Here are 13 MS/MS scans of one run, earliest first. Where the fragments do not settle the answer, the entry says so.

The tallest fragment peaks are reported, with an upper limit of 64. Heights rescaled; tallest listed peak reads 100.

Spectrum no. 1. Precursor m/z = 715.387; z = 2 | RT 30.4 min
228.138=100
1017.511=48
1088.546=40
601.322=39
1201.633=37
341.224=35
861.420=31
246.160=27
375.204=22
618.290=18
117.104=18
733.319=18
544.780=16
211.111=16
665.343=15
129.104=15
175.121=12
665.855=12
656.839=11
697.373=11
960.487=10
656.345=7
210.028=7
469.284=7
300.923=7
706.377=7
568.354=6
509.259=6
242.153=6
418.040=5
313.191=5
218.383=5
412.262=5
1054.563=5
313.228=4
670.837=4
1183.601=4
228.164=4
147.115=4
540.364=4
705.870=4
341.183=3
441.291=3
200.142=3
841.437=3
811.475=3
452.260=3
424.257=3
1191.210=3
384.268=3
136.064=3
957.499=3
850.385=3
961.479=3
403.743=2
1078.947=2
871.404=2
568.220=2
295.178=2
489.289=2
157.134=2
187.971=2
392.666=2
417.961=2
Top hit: VQLAGVKDQDEAR as its M+1 isotope (0.99)
Share of listed intensity explained: 80%
Backbone bonds with an ion: 11 of 12
Explained peaks: y1 = 175.121, a2 = 200.142, b2-17 = 211.111, b2 = 228.138, QL internal = 242.153, y2 = 246.160, QLA internal = 313.191, a3 = 313.228, b3 = 341.224, y3 = 375.204, a4 = 384.268, b4 = 412.262, a5 = 441.291, b5-17 = 452.260, b5 = 469.284, y9^2 = 509.259, y10^2 = 544.780, b6 = 568.354, y11^2 = 601.322, y5 = 618.290, y12-18^2 = 656.345, y12-17^2 = 656.839, y12^2 = 665.343, p-17^2 = 706.377, y6 = 733.319, b8 = 811.475, y7 = 861.420, y8 = 960.487, y9 = 1017.511, b10 = 1054.563, y10 = 1088.546, b11 = 1183.601, y11 = 1201.633

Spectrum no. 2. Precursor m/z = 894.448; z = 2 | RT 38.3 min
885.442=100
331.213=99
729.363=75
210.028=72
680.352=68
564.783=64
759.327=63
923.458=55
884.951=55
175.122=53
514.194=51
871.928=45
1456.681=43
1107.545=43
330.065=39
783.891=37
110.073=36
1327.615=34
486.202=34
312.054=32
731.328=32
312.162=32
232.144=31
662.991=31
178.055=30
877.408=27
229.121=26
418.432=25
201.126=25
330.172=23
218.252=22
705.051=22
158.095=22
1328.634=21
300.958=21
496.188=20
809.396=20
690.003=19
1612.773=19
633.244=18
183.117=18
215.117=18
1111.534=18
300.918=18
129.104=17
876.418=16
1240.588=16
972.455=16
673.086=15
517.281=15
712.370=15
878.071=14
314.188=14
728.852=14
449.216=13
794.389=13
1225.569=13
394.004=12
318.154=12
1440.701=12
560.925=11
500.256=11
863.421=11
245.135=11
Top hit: VTELSERYEYGEVGR as its M+1 isotope (0.99)
Share of listed intensity explained: 44%
Backbone bonds with an ion: 10 of 14
From protein: Valine--tRNA ligase (valS, A0A291C1F8)
Organism: Brochothrix thermosphacta
Explained peaks: y1-17 = 158.095, y1 = 175.122, b2-18 = 183.117, b2 = 201.126, y2-17 = 215.117, y2 = 232.144, b3-18 = 312.162, y3-17 = 314.188, b3 = 330.172, y3 = 331.213, y5-17 = 500.256, y5 = 517.281, y9^2 = 564.783, y6 = 680.352, y12^2 = 729.363, y7 = 809.396, p-17^2 = 885.442, y8 = 972.455, b9 = 1107.545, y9-17 = 1111.534, y10-17 = 1240.588, y12-17 = 1440.701, b12 = 1456.681, b14 = 1612.773

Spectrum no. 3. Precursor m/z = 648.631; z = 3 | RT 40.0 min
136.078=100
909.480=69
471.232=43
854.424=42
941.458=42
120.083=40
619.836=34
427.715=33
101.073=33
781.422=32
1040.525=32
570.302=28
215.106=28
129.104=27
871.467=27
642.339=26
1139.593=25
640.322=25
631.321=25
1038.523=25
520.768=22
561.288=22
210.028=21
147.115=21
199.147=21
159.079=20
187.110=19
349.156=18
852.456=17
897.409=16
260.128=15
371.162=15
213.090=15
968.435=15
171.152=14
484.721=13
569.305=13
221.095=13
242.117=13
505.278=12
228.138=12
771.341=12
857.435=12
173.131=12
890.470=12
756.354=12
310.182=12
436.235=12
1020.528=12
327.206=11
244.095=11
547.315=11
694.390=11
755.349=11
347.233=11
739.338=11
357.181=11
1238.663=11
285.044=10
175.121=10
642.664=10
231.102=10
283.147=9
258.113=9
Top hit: GKSGYDYFQSANEADYK as its M+1 isotope (0.80); alternatively other (0.20)
Explained peaks: imm. Q = 101.073, imm. F = 120.083, y1-18 = 129.104, imm. Y = 136.078, y1 = 147.115, y2 = 310.182, y6 = 739.338, b7 = 771.341, y8 = 897.409

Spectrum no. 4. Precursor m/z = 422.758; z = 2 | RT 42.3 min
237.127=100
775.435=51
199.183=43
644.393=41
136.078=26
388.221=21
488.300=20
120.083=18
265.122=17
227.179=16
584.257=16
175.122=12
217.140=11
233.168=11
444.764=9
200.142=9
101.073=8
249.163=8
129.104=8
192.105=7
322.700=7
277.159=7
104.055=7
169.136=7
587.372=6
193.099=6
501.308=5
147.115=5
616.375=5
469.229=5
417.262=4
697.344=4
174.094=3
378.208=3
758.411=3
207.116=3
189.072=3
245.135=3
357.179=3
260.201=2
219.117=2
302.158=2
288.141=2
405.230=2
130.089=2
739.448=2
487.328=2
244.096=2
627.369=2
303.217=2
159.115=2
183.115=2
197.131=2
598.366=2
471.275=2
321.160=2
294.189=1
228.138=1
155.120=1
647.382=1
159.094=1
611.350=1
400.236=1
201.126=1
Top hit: unknown

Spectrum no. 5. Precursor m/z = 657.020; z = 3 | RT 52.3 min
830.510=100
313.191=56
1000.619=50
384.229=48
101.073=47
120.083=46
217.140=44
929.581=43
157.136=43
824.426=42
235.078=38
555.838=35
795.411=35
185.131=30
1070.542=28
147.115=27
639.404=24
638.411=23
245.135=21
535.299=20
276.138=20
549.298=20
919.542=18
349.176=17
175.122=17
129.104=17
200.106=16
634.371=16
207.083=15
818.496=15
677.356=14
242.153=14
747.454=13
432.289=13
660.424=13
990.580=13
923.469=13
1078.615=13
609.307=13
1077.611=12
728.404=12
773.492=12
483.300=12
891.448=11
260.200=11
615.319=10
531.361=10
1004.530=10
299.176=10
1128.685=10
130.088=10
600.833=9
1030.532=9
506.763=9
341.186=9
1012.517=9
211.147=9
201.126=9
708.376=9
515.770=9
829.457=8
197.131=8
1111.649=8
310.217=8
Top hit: LTRDELTNSLFQTVSDK as its M+2 isotope (0.99)
Share of listed intensity explained: 24%
Backbone bonds with an ion: 9 of 16
From protein: GntR family transcriptional regulator (BTBSAS_10168, A0A1D2KX73)
Organism: Brochothrix thermosphacta
Explained peaks: imm. Q = 101.073, imm. F = 120.083, y1-18 = 129.104, y1-17 = 130.088, y1 = 147.115, b2-18 = 197.131, y3 = 349.176, b9-18^2 = 506.763, b9^2 = 515.770, y5 = 549.298, b5 = 615.319, y6 = 677.356, b6 = 728.404, y7 = 824.426, b7 = 829.457, b9-18 = 1012.517, b9 = 1030.532

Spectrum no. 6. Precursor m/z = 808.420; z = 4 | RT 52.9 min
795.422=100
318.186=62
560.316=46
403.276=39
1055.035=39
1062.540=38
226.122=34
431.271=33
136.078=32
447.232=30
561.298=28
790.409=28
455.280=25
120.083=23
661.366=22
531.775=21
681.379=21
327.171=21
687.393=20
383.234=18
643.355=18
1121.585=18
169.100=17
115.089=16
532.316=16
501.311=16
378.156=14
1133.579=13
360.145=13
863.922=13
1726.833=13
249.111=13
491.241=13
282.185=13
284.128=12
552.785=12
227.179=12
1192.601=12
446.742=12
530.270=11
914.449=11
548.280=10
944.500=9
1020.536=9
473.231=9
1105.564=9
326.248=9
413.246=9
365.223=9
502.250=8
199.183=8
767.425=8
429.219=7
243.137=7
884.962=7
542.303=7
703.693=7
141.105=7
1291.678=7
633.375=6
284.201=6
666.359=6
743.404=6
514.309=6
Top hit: RVQAPENPQTPALTPADFYAPYDWPEKK as its M+1 isotope (0.90)
Share of listed intensity explained: 54%
Backbone bonds with an ion: 12 of 27
Explained peaks: imm. F = 120.083, imm. Y = 136.078, AP-28 internal = 141.105, AP internal = 169.100, PQ internal = 226.122, PAL internal = 282.185, PAD internal = 284.128, PQT internal = 327.171, TPAL internal = 383.234, b8^2 = 446.742, b4 = 455.280, y4 = 501.311, y8^2 = 531.775, b10-17^2 = 552.785, b10^2 = 561.298, b6 = 681.379, y5 = 687.393, y18^3 = 703.693, b14-18^2 = 743.404, a7 = 767.425, b7 = 795.422, y14^2 = 863.922, b17-18^2 = 884.962, y15^2 = 914.449, b9 = 1020.536, y18^2 = 1055.035, y8 = 1062.540, y19^2 = 1105.564, b10 = 1121.585, y9 = 1133.579, y14 = 1726.833

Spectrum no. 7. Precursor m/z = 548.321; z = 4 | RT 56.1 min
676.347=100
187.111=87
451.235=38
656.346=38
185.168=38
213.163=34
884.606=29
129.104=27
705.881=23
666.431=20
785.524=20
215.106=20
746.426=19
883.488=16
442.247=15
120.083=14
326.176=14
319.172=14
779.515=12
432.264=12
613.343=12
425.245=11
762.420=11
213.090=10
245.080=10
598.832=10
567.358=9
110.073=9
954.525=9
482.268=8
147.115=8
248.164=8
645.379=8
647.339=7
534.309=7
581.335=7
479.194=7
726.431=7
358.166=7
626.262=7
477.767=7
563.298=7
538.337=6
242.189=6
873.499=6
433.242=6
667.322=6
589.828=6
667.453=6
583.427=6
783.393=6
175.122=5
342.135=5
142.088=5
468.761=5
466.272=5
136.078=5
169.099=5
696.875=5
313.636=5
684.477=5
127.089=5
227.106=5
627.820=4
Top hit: LKPDIVLVDELAHTNVIGSR as its M+1 isotope (0.99)
Share of listed intensity explained: 38%
Backbone bonds with an ion: 13 of 19
From protein: histidine kinase (kdpD, A0A1D2KNF9)
Organism: Brochothrix thermosphacta
Explained peaks: imm. H = 110.073, y1 = 175.122, b2 = 242.189, PDI internal = 326.176, DEL internal = 358.166, PDIV internal = 425.245, y4 = 432.264, y8-18^2 = 433.242, y8^2 = 442.247, ELAH internal = 451.235, y9-18^2 = 468.761, y9^2 = 477.767, y10^2 = 534.309, b5 = 567.358, y11-18^2 = 589.828, y11^2 = 598.832, y6 = 645.379, y12-18^2 = 647.339, y12^2 = 656.346, b6 = 666.431, y13-18^2 = 696.875, y13^2 = 705.881, y7 = 746.426, y14^2 = 762.420, b7 = 779.515, y8 = 883.488, y9 = 954.525

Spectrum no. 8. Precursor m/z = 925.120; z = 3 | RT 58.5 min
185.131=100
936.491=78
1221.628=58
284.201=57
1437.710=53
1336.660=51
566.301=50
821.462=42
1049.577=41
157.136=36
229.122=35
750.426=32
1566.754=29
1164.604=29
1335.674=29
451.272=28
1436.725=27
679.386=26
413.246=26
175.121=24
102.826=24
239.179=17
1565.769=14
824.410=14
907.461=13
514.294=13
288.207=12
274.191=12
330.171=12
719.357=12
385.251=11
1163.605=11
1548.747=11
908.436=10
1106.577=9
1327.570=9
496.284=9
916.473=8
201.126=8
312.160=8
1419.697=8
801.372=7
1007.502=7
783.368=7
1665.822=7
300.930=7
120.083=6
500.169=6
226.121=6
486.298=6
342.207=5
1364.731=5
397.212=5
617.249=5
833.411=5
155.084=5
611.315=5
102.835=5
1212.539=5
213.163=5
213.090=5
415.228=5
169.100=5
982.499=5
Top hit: RLYPDASFGVGPAIDGGFYYDFDTK as its M+2 isotope (0.60); alternatively other (0.40)
Explained peaks: imm. F = 120.083, b9 = 1007.502, b10 = 1106.577, b11 = 1163.605, b11+i = 1164.604, y10 = 1212.539, y11 = 1327.570

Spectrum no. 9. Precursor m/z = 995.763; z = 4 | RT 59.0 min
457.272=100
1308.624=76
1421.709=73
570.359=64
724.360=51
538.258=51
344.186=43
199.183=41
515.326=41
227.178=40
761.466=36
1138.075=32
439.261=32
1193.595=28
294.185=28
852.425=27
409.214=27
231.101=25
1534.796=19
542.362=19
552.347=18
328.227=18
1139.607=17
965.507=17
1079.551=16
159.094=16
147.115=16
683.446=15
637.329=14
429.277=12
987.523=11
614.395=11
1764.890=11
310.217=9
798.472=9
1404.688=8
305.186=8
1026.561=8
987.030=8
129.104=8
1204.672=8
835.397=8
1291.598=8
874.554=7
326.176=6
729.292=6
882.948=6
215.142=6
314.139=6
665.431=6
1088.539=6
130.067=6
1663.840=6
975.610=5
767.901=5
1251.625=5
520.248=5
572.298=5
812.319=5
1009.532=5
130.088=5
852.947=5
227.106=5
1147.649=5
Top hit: IDKPDANPDNVM[Oxidation]QALTEHGLVPESWGGDTIFVPISAK as its M+2 isotope (0.85); alternatively other (0.15)
Share of listed intensity explained: 24%
Backbone bonds with an ion: 12 of 36
From protein: Translation initiation factor IF-2 (infB, A0A1D2K5S3)
Organism: Brochothrix thermosphacta
Explained peaks: y1-18 = 129.104, y1-17 = 130.088, y1 = 147.115, imm. W = 159.094, y3 = 305.186, y5 = 515.326, y6 = 614.395, y7 = 761.466, y8 = 874.554, y9 = 975.610, y19^2 = 987.030, y19^2+i = 987.523, b20^2 = 1088.539, b21^2 = 1138.075, y11 = 1147.649, y12 = 1204.672, b12-18 = 1308.624

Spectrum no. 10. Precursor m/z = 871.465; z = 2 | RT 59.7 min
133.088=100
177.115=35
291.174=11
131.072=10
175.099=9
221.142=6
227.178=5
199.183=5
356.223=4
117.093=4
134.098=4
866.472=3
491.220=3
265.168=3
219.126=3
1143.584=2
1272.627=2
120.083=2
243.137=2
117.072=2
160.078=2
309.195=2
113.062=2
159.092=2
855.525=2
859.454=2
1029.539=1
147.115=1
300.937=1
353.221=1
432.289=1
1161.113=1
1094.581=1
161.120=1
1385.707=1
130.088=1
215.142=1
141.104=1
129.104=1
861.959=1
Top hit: ILELENYSEAFTALK as its M+1 isotope (0.90)
Share of listed intensity explained: 13%
Backbone bonds with an ion: 8 of 14
Explained peaks: imm. F = 120.083, y1-18 = 129.104, y1-17 = 130.088, y1 = 147.115, a2 = 199.183, b2 = 227.178, b3 = 356.223, y4 = 432.289, p-18^2 = 861.959, y8 = 866.472, y9 = 1029.539, y10 = 1143.584, y11 = 1272.627, y12 = 1385.707

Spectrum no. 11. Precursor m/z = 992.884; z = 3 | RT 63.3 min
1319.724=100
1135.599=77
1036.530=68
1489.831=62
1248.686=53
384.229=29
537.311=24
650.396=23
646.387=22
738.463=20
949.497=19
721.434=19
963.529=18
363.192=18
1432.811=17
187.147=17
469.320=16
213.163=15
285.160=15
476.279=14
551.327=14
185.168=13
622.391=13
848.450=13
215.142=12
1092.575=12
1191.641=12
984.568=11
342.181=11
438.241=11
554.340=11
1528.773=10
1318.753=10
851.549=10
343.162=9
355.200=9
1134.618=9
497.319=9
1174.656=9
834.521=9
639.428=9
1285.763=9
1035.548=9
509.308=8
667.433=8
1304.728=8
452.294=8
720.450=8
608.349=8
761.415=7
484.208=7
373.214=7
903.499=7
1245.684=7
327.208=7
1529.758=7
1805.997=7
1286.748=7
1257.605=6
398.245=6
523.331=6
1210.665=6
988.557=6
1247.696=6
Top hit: TLTGIAASDGIAVGPAYLLVEPDLSFEKK as its M+1 isotope (0.90)
Share of listed intensity explained: 13%
Backbone bonds with an ion: 10 of 28
Explained peaks: a2 = 187.147, b2 = 215.142, b4-18 = 355.200, b4 = 373.214, y4 = 551.327, y16^2 = 903.499, y8 = 963.529, y18^2 = 988.557, y9 = 1092.575, y10 = 1191.641, y24^2 = 1245.684, y11 = 1304.728, y16 = 1805.997

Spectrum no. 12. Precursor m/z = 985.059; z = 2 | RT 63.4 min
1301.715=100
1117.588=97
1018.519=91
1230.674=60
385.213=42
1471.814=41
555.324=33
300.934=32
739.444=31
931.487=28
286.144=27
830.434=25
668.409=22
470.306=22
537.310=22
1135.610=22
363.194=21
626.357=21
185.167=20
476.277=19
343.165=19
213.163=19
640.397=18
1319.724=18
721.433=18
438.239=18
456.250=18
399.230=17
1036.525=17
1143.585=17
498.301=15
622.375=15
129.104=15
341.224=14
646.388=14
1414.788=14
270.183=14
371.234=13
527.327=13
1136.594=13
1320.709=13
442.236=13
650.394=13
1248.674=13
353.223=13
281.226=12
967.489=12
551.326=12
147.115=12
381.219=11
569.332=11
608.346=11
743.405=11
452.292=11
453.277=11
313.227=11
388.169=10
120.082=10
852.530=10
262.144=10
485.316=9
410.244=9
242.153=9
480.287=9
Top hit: VLN[Ammonia-loss]GLGIAIVSTSEGVITDK (0.70); alternatively other (0.30)
Explained peaks: y1-18 = 129.104, y1 = 147.115, a2 = 185.167, b2 = 213.163, GIA internal = 242.153, y2 = 262.144, GVI internal = 270.183, EGV internal = 286.144, GLGI internal = 341.224, y3 = 363.194, AIVS internal = 371.234, LN[Ammonia-loss]GL internal = 381.219, EGVI internal = 399.230, a5 = 452.292, y4 = 476.277, b5 = 480.287, b6 = 537.310, b7 = 650.394, b8 = 721.433, y7-18 = 743.405, y8-18 = 830.434, y9-18 = 931.487, y10-18 = 1018.519, y10 = 1036.525, y11-18 = 1117.588, y11 = 1135.610, y12-18 = 1230.674, y12 = 1248.674, y13-18 = 1301.715, y13 = 1319.724, b14-17 = 1320.709, y14-18 = 1414.788, y15-18 = 1471.814

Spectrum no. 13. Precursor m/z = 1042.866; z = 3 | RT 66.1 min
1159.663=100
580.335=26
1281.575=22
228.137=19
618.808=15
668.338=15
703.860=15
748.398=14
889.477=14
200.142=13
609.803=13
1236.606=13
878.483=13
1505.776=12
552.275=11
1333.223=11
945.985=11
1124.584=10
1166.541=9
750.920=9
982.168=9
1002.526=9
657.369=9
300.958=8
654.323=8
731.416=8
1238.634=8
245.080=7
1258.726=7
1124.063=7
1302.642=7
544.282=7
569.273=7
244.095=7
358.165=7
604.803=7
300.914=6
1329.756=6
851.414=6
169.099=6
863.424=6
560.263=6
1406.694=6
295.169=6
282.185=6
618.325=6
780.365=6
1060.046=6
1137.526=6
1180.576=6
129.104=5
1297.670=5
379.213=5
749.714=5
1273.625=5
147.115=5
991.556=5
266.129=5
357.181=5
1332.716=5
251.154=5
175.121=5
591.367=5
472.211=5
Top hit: HQITENQWEDPKVTALLNELDEINLY as its M+1 isotope (0.50); alternatively HQITENQWEDPKVTALLNELDEIN[Deamidated]LY (0.25); alternatively HQITENQWEDPKVTALLN[Deamidated]ELDEINLY (0.15)
From protein: UPF0122 protein BTBSAS_80082 (ylxM, A0A1D2K7J0)
Organism: Brochothrix thermosphacta
Explained peaks for the first candidate: b2 = 266.129, y2 = 295.169, b3 = 379.213, b7 = 851.414, b16^2 = 945.985, b17^2 = 1002.526, b19^2 = 1124.063, b9 = 1166.541, b10 = 1281.575, b22^2 = 1302.642

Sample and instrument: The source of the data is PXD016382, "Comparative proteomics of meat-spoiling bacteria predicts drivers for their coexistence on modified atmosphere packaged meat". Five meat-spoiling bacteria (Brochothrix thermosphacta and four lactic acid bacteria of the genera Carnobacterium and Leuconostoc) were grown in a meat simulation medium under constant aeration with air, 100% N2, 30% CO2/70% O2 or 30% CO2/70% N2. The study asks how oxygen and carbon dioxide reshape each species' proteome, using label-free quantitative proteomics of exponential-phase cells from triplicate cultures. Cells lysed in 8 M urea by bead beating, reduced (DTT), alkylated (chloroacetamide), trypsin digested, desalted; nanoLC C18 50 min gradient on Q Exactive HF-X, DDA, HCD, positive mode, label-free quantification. The sample: material: bacterial cells; medium: meat simulation medium; time: exponential growth phase. Protein digestion was performed with trypsin. Spectra were acquired by HCD fragmentation; the instrument was Q Exactive HF-X.